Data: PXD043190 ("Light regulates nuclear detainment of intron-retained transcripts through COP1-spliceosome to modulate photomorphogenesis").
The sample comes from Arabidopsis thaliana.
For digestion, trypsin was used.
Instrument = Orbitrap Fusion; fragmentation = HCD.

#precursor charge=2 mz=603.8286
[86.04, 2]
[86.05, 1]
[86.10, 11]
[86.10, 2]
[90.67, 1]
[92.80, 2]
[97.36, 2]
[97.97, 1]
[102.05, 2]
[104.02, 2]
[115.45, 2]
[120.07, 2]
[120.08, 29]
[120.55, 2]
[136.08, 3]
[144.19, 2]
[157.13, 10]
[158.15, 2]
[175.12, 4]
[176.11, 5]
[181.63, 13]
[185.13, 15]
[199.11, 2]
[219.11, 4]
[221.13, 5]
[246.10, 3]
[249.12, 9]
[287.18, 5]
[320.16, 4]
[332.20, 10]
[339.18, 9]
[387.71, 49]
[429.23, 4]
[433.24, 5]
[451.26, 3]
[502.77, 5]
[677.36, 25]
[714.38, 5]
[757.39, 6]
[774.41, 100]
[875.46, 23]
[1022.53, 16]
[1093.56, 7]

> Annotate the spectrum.
| m/z | ion |
|---|---|
| 175.12 | y1 |
| 451.26 | y3 |
| 677.36 | y5 |
| 339.18 | y5 2+ |
| 774.41 | y6 |
| 387.71 | y6 2+ |
| 875.46 | y7 |
| 1022.53 | y8 |
| 1093.56 | y9 |
| 185.13 | b2 |
| 332.20 | b3 |
| 433.24 | b4 |
| 757.39 | y6-NH3 |
| 429.23 | y7-H2O 2+ |
| 502.77 | y8-H2O 2+ |
| 157.13 | a2 |
| 199.11 | internal TP |
| 219.11 | internal AF |
| 221.13 | internal FT-CO |
| 249.12 | internal FT |
| 320.16 | internal AFT |
| 86.10 | L/I immonium |
| 102.05 | E immonium |
| 120.08 | F immonium |
| 136.08 | Y immonium |

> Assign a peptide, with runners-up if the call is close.
#1 LAFTPPEYLR - 99%

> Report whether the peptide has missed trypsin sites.
Zero missed sites.

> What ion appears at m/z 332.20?
At m/z 332.20 the ion is b3, which denotes the first 3 residues (LAF), charge 1+.

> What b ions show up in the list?
b2, b3 and b4.

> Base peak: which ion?
Peak m/z 774.41 -> y6: the last 6 residues (PPEYLR), charge 1+.